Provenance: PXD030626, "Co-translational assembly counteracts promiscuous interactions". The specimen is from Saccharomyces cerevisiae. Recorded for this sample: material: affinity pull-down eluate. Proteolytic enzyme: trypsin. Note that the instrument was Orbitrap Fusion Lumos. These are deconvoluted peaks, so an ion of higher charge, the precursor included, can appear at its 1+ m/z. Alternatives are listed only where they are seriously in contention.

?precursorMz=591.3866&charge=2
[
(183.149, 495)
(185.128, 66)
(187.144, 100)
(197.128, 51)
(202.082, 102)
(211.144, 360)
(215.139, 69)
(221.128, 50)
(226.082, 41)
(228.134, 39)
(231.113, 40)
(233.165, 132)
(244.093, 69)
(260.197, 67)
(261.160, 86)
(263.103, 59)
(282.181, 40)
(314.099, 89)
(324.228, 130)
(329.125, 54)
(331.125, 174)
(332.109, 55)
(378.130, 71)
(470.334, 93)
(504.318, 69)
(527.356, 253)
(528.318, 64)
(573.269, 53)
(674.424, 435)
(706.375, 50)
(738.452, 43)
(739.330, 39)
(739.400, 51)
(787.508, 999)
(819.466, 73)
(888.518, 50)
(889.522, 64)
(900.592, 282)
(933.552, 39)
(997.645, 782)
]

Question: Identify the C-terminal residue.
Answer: Lysine, i.e. K.

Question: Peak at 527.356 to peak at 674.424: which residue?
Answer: The distance between the peaks is 147.068, which fits the residue mass of phenylalanine (F), 147.068.

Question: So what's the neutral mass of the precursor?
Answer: The calculation (m/z − 1.00728) × 2 returns 1180.759 Da.

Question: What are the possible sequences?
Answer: IAPILFGPLIK
Confidence: 99%

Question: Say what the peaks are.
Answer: {"y7": 787.508, "y9": 997.645, "internal PI-CO": 183.149, "y6": 674.424, "internal PI": 211.144, "y8": 900.592, "y5": 527.356, "internal LF-CO": 233.165, "internal PIL": 324.228, "y4": 470.334, "internal LF": 261.160, "y2": 260.197, "b2": 185.128, "internal PILFG": 528.318, "b3": 282.181}